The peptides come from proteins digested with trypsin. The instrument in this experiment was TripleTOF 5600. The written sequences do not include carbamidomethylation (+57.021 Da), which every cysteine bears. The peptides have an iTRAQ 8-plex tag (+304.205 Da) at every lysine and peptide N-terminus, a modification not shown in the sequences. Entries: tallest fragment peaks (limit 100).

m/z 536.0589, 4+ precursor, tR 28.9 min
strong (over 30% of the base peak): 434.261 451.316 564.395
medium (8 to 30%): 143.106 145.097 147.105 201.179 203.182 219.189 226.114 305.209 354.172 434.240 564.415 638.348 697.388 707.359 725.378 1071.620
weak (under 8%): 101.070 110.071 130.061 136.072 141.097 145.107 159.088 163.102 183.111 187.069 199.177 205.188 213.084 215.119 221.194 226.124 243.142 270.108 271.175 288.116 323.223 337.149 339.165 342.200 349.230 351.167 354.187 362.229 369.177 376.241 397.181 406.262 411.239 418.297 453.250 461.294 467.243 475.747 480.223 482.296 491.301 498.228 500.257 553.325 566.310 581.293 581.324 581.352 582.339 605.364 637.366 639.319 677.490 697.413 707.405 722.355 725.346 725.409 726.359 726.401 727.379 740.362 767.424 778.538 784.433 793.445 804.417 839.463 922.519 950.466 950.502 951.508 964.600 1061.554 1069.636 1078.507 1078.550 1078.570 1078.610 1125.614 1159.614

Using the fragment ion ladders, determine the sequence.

The precursor appears at m/z 536.0589 with charge 4+; its neutral mass is 2140.206 Da.

y series (read from the C-terminus; start 19.018, water plus a proton):
y1 451.316: +432.298 = K(+304.21)
y2 564.395: +113.079 = L/I
y3 677.490: +113.095 = L/I
y4 778.538: +101.048 = T
y? 964.600: +186.062 = a mass that would fit W, or A + D, or E + G
What remains between the final y ion and the whole peptide (MH+)? 1176.61 = a gap (residues unknown)

b series, read from the N-terminus, starting from a proton (1.007):
b1 434.261: +433.254 = E with the terminal +304.21
b2 581.324: +147.063 = F
b3 638.348: +57.024 = G
b4 725.378: +87.030 = S
b6 950.502: +225.124 = a mass that would fit P + Q
b7 1078.550: +128.048 = Q

Between the cleavages of b 1078.550 and y 964.600, by the precursor mass: 99.07 = V

Sequence with mass gaps: EFGS[225.124]QV[186.062]TLLK. L stands for leucine or isoleucine, which have the same mass.

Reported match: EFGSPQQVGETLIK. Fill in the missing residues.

225.124 = PQ (calculated 225.111)
186.062 = GE (calculated 186.064)
Its calculated mass is 2140.199 Da, and the precursor gives 2140.206.

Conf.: 0.99
Annotation: 406.262 -> a1, 434.261 -> b1, 451.316 -> y1, 453.250 -> int PQQV, 553.325 -> a2, 564.395 -> y2, 581.324 -> b2, 638.348 -> b3, 677.490 -> y3, 697.388 -> a4, 707.359 -> b4-H2O, 725.378 -> b4, 778.538 -> y4, 804.417 -> b5-H2O, 950.502 -> b6, 964.600 -> y6, 1078.550 -> b7, 1159.614 -> b8-H2O